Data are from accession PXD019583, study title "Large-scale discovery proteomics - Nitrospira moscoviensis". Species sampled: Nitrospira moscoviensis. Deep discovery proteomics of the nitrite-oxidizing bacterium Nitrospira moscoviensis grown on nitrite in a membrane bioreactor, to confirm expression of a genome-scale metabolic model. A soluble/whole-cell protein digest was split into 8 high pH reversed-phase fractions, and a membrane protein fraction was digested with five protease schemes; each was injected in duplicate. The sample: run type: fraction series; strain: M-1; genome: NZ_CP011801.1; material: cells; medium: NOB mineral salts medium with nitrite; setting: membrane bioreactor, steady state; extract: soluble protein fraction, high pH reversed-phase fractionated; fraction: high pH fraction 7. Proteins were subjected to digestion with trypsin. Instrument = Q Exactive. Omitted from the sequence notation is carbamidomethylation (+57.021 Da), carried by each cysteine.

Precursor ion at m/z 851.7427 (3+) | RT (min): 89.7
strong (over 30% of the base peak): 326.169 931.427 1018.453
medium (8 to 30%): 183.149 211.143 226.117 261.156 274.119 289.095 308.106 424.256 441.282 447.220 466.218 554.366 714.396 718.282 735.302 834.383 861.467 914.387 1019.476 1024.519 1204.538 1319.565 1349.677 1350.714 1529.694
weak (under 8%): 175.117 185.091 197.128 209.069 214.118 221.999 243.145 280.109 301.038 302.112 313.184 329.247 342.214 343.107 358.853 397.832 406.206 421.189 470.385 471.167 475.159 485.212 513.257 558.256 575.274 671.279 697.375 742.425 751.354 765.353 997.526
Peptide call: KNVVLCFYPLDWSPVCQGENK
P(correct): 99%
PTMs: only the fixed ones
Theoretical neutral mass: 2552.2192 Da
Bond coverage: 16 of 20
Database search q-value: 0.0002
Organism: Nitrospira moscoviensis
Order not fixed by the main ion series: K1-N2, P9-L10, G18-E19, N20-K21
Peak assignments:
mz,ion
183.149,PL-CO internal
185.091,SP internal
197.128,PV internal
211.143,PL internal
214.118,NV internal
226.117,b2-NH3
243.145,b2
261.156,y2
274.119,LC internal
280.109,CF-CO internal
289.095,CQ internal
302.112,DW internal
308.106,CF internal
313.184,NVV internal
326.169,PLD internal
342.214,b3
421.189,LCF internal
424.256,b4-NH3
441.282,b4
447.220,y4
466.218,y8++
471.167,CFY internal
475.159,CQGE internal
554.366,b5
558.256,y5-NH3
575.274,y5
671.279,PVCQGE internal
697.375,b6-NH3
714.396,b6
718.282,y6-NH3
735.302,y6
765.353,y13++
834.383,y7
861.467,b7
914.387,y8-NH3
931.427,y8
1018.453,y9
1024.519,b8
1204.538,y10
1319.565,y11
1349.677,b11
1529.694,y13